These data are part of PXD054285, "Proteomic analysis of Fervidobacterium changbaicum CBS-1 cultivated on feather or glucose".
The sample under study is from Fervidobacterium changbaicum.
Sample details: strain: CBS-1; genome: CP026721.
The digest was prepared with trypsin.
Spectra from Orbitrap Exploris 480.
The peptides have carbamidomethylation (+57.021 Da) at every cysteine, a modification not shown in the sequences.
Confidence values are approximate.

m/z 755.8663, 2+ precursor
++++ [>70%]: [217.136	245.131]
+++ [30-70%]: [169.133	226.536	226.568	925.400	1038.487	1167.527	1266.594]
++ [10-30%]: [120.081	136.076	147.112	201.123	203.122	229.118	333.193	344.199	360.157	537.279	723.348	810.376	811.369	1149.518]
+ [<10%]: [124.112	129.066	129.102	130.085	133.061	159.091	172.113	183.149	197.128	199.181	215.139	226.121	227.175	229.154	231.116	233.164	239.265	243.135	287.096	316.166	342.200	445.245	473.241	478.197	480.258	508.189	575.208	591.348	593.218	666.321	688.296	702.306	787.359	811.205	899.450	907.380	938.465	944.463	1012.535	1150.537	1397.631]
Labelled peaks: [(147.112, "y1 +K"), (333.193, "y2 +W"), (480.258, "y3 +F"), (537.279, "y4 +G"), (666.321, "y5 +E"), (723.348, "y6 +G"), (810.376, "y7 +S"), (925.400, "y8 +D"), (1038.487, "y9 +I"), (1167.527, "y10 +E"), (1266.594, "y11 +V"), (1397.631, "y12 +M"), (245.131, "b2 +IM"), (344.199, "b3 +V"), (473.241, "b4 +E"), (129.102, "y1-H2O"), (130.085, "y1-NH3"), (316.166, "y2-NH3"), (1149.518, "y10-H2O"), (217.136, "a2"), (445.245, "a4"), (201.123, "internal VE-CO"), (203.122, "internal MV-CO"), (215.139, "internal EI-CO"), (229.118, "internal VE"), (231.116, "internal MV"), (243.135, "internal EI"), (342.200, "internal VEI"), (360.157, "internal MVE"), (120.081, "imm F"), (159.091, "imm W")]
Peptide matches:
* IMVEIDSGEGFWK	99%
Explained intensity: 70%
Bond coverage: 12 of 12
Protein match: Type I glutamate--ammonia ligase (glnA, A0ABX5QTI6)
Protein positions: 145-157
Protein's organism: Fervidobacterium changbaicum
Measured neutral mass: 1509.718 Da